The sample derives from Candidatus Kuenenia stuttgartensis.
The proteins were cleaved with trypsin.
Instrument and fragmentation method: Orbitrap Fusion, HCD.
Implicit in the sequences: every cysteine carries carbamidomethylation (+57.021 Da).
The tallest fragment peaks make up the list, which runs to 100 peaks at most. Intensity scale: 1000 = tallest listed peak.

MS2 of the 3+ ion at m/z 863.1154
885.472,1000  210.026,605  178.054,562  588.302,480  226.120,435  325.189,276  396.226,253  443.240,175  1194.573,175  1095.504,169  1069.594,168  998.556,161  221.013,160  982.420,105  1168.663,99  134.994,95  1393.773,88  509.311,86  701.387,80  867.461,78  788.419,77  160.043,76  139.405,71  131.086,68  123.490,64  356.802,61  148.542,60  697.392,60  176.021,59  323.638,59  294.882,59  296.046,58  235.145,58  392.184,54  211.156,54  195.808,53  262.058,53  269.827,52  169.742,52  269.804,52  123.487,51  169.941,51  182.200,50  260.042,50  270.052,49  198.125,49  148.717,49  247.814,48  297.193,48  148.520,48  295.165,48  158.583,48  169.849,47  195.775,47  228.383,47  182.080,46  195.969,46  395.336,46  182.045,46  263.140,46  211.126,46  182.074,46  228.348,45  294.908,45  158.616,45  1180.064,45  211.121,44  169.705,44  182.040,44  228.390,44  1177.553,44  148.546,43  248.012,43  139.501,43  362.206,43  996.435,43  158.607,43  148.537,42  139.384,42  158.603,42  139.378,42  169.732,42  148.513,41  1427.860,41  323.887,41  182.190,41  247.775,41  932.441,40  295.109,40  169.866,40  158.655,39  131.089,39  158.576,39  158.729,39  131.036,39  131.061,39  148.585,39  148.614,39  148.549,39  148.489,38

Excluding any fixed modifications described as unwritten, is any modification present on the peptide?
No, nothing to report.

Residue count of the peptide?
Its length is 23 residues.

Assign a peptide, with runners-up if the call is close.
{"VYEFNAEEIVPQVALPSLPENTK": "firm"}

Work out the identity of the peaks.
235.145 a2 | 263.140 b2 | 325.189 internal-VPQ | 362.206 y3 | 392.184 b3 | 396.226 internal-PQVA | 443.240 y8 2+ | 509.311 internal-PQVAL | 588.302 y5 | 697.392 y13 2+ | 701.387 y6 | 788.419 y7 | 867.461 y8-H2O | 885.472 y8 | 982.420 b8 | 998.556 y9 | 1069.594 y10 | 1095.504 b9 | 1168.663 y11 | 1177.553 b10-NH3 | 1194.573 b10 | 1393.773 y13